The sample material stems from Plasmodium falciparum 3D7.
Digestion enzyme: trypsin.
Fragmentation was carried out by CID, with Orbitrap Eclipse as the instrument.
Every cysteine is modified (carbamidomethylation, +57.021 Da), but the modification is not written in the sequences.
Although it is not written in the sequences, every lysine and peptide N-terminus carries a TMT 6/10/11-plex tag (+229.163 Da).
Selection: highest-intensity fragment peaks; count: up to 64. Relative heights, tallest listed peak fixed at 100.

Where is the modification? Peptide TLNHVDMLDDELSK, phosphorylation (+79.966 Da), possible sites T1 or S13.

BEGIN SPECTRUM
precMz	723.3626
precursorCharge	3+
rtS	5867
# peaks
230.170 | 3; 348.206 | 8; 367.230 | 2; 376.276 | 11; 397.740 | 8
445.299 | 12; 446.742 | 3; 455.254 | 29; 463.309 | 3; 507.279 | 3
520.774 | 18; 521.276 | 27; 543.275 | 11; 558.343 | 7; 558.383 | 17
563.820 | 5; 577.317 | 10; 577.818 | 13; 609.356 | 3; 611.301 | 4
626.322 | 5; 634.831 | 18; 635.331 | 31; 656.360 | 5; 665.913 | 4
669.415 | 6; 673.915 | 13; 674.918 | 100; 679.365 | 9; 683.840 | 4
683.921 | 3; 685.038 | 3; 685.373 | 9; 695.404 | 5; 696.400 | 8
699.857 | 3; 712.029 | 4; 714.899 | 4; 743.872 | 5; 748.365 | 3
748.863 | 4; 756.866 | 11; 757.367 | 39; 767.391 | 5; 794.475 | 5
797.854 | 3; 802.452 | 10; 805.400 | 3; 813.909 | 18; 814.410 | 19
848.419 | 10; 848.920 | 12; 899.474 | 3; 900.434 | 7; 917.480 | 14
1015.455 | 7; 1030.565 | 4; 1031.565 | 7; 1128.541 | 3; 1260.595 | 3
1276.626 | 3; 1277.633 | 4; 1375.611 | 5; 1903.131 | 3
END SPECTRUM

site: S13 | peptide: TLNHVDMLDDELS(ph)K. S13, not T1, is consistent with b6++ at 455.254, b7++ at 520.774 and b9++ at 634.831.

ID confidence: 99%
Annotation: 230.170 -> tag ion; 348.206 -> b4++; 376.276 -> y1+; 397.740 -> b5++; 445.299 -> y2-H3PO4+; 446.742 -> b6-NH3++; 455.254 -> b6++; 520.774 -> b7++; 543.275 -> y2+; 558.343 -> b3+; 558.383 -> y3-H3PO4+; 577.317 -> b8++; 577.818 -> b8++ isotope; 626.322 -> b9-NH3++; 634.831 -> b9++; 656.360 -> y3+; 695.404 -> b4+; 756.866 -> b11++; 767.391 -> y4-H2O+; 794.475 -> b5+; 802.452 -> y5-H3PO4+; 813.909 -> y12-H3PO4++; 814.410 -> y12-H3PO4++ isotope; 900.434 -> y5+; 917.480 -> y6-H3PO4+; 1015.455 -> y6+; 1030.565 -> y7-H3PO4+; 1128.541 -> y7+; 1276.626 -> y9-H3PO4+; 1277.633 -> y9-H3PO4+ isotope